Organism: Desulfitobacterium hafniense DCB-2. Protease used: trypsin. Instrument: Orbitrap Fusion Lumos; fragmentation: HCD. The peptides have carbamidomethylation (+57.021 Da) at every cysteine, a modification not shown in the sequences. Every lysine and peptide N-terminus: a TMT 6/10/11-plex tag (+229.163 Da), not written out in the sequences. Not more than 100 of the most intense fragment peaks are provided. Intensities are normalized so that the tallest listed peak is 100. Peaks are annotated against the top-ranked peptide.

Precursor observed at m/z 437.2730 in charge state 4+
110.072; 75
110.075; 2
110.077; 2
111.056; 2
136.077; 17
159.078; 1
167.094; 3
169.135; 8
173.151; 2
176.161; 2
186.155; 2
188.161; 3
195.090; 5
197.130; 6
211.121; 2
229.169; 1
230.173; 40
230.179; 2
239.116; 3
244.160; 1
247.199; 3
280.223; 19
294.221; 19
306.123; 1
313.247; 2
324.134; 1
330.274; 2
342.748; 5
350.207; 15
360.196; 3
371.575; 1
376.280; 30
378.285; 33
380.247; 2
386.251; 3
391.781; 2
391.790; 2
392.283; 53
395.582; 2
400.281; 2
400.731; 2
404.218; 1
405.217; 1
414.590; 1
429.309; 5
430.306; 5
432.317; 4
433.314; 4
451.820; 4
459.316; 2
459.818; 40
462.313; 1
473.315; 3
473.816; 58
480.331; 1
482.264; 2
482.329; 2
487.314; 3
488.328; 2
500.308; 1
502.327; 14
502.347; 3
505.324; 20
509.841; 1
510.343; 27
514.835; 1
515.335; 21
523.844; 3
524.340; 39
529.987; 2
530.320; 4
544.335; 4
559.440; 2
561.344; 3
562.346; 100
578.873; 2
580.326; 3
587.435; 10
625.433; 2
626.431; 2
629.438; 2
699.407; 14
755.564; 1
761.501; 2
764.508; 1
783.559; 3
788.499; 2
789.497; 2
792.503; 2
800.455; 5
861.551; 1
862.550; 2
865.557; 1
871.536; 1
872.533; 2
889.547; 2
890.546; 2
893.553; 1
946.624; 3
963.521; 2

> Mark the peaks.
376.280 y1 +K
505.324 y2 +E
562.346 y3 +G
699.407 y4 +H
350.207 y4^2
800.455 y5 +T
400.731 y5^2
963.521 y6 +Y
482.264 y6^2
580.326 y8^2 +PV
587.435 b1 +K
294.221 b1^2
342.748 b2^2 +P
783.559 b3 +V
392.283 b3^2
946.624 b4 +Y
473.816 b4^2
524.340 b5^2 +T
395.582 b6^3 +H
414.590 b7^3 +G
487.314 y2-H2O
244.160 y2-H2O^2
544.335 y3-H2O
515.335 b5-H2O^2
559.440 a1
755.564 a3
167.094 internal HG-CO
169.135 internal PV-CO
195.090 internal HG
197.130 internal PV
211.121 internal TH-CO
239.116 internal TH
306.123 internal HGE-H2O
324.134 internal HGE
360.196 internal PVY
110.072 imm H
136.077 imm Y
230.173 intact tag

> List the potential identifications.
#1 KPVYTHGEK (prob. 0.99)

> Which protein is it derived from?
DUF1905 domain-containing protein (Dhaf_2322, B8FTB9), residues 168 to 176.

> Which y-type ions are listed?
y1, y2, y3, y4, y5, y6 and y8.

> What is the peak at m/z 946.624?
m/z 946.624 is due to b4, that is, the first 4 residues (KPVY), charge 1+.

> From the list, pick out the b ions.
b1, b2, b3, b4, b5, b6 and b7.